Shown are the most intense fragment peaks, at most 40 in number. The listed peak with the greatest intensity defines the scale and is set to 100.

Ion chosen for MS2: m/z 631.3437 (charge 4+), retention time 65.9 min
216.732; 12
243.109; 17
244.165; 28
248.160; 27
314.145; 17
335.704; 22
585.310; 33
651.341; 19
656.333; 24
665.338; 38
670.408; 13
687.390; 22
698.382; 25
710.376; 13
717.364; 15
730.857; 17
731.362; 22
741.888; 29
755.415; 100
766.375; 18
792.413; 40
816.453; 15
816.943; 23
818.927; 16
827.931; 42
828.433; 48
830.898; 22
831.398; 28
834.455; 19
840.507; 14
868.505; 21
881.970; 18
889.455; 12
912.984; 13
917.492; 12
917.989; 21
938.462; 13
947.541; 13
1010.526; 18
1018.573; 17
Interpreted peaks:
- y2+, 248.16
- b6+, 585.31
- y12++, 741.89
- b8+, 755.42
- y13++, 792.41
- y14-H2O++, 818.93
- y14++, 827.93
- y14++ isotope, 828.43
- y7-H2O+, 840.51
- b9+, 868.51
- y16++, 912.98
Sequence: TGRVGNLGLATSFFNERNINITK, probability 45% or TGRVGNLGLATSFFNERNLNITK, probability 45%
The I/L forms fit the peaks equally well.

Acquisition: Sample organism: Mus musculus. Sample conditions: strain: NRAS-mutated mouse melanoma cells; material: cultured melanoma cells; medium: HAM F-12 with 10% fetal bovine serum; extract: anti-ARAF immunoprecipitation, on-bead tryptic digest. The proteins underwent trypsin digestion. Instrument: Q Exactive HF-X (fragmentation by HCD).